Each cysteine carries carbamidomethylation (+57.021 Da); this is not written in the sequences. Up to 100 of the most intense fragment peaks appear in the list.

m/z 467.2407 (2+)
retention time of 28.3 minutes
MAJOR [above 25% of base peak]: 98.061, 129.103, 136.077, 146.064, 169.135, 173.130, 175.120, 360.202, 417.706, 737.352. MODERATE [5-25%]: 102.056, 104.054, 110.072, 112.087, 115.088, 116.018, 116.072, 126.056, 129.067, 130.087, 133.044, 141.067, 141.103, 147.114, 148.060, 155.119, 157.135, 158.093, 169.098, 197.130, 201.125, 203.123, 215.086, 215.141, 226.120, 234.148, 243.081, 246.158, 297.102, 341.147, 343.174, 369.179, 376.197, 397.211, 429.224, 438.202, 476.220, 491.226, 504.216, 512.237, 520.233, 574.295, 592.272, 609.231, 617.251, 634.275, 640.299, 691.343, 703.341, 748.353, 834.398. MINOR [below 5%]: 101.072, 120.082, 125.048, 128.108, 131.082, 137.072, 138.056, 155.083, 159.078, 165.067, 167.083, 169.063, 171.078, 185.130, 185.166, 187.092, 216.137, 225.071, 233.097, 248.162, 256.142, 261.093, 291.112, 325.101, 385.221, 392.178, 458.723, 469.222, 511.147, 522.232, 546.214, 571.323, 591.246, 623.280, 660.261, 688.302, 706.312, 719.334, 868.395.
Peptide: VPPQDYSK (99%)
PTMs: none; Elemental formula: C42H64N10O14; Monoisotopic mass: 932.4603 Da; Error: +7.0 ppm; Share of listed intensity explained: 36%; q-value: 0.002; Source protein: Dihydrolipoyllysine-residue succinyltransferase component of 2-oxoglutarate dehydrogenase complex, mitochondrial (A0A8R2R8L7); Location: 221-228; Protein's organism: Bombyx mori; Observed mass: 932.467 Da
Fragment ions: 147.114 y1+ | 234.148 y2+ | 397.211 y3+ | 512.237 y4+ | 640.299 y5+ | 737.352 y6+ | 369.179 y6++ | 834.398 y7+ | 417.706 y7++ | 197.130 b2+ | 129.103 y1-H2O+ | 130.087 y1-NH3+ | 216.137 y2-H2O+ | 719.334 y6-H2O+ | 169.135 a2+ | 458.723 precursor-NH3++ | 341.147 internal-PQD | 438.202 internal-PPQD | 504.216 internal-PQDY | 591.246 internal-PQDYS | 688.302 internal-PPQDYS | 101.072 Q immonium | 136.077 Y immonium

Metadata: The sample was sourced from Bombyx mori. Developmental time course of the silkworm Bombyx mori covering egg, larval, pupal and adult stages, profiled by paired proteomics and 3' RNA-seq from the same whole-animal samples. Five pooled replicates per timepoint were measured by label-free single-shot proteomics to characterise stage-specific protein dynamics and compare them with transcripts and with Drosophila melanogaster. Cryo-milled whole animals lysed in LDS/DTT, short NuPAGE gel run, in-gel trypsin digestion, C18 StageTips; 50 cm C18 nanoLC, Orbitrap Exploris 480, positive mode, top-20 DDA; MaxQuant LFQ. Experimental condition: material: whole animal; time: egg, freshly laid (white); stage: egg. Protein cleavage by trypsin. For these measurements the instrument was Orbitrap Exploris 480 and fragmentation was done by HCD.